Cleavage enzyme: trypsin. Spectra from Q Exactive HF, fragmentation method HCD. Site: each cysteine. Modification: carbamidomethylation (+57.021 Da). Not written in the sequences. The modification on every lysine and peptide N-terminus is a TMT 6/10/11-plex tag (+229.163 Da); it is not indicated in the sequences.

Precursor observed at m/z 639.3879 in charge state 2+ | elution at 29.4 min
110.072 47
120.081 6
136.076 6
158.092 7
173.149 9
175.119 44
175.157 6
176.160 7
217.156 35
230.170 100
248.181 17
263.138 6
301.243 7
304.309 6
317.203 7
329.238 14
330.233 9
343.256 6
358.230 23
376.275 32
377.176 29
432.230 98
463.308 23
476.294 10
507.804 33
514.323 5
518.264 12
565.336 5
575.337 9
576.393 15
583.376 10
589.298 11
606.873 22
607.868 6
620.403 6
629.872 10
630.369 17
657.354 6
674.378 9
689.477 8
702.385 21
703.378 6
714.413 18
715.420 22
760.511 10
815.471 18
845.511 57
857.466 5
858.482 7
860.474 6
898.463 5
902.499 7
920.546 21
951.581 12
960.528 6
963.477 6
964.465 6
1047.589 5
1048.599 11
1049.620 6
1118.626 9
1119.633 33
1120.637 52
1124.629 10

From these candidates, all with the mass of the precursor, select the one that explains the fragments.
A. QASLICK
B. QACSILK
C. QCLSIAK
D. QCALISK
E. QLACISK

QCALISK, labeled D. Compare the matched b and y ions: 4 for A, 6 for B, 6 for C, 12 for D and 8 for E.

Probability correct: 99%
Interpreted peaks: 230.170: intact tag, 330.233: a1+, 358.230: b1+, 376.275: y1+, 463.308: y2+, 518.264: b2+, 576.393: y3+, 589.298: b3+, 689.477: y4+, 702.385: b4+, 760.511: y5+, 815.471: b5+, 902.499: b6+, 920.546: y6+